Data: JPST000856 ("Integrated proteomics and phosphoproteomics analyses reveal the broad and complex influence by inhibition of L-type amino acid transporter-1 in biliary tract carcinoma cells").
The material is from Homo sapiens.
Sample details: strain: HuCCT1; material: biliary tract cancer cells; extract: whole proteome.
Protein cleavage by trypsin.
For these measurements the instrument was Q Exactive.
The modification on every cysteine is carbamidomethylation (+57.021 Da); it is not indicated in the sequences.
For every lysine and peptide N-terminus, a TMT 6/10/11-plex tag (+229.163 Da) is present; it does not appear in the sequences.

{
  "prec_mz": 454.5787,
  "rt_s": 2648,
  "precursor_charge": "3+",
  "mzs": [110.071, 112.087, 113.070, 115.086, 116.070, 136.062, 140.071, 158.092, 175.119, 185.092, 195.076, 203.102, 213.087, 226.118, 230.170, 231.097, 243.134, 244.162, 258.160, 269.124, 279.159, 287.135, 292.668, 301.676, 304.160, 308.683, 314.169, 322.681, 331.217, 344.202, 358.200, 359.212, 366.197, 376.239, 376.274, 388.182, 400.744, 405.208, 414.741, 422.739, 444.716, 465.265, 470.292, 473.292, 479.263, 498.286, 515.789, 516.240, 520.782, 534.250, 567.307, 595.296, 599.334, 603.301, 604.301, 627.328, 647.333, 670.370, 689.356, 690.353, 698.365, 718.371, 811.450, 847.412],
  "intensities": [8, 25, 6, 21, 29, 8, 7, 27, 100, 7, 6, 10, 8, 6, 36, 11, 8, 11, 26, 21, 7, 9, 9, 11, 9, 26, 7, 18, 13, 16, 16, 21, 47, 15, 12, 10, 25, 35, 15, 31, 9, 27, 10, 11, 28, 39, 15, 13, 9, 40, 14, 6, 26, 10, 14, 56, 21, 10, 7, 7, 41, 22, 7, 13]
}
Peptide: EREALETER
Reliability: 0.99
Next best: nothing close
PTMs: only the fixed ones
Elemental formula: C53[13C]4H97N16[15N]O21
Theoretical neutral mass: 1360.7149 Da
Precursor error: -0.5 ppm
Explained intensity: 58%
Bond coverage: 8 of 8
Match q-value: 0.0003
Order not shown by the fragments: none
Matched peaks: 175.12 y1, 304.16 y2, 405.21 y3, 534.25 y4, 647.33 y5, 718.37 y6, 847.41 y7, 359.21 b1, 258.16 b2++, 322.68 b3++, 358.20 b4++, 414.74 b5++, 479.26 b6++, 158.09 y1-NH3, 287.14 y2-NH3, 388.18 y3-NH3, 516.24 y4-H2O, 498.29 b2-NH3, 627.33 b3-NH3, 314.17 b3-NH3++, 698.37 b4-NH3, 811.45 b5-NH3, 520.78 b7-H2O++, 331.22 a1, 203.10 internal ET-CO, 213.09 internal ET-H2O, 231.10 internal ET, 243.13 internal LE, 112.09 imm R-NH3, 230.17 cleaved tag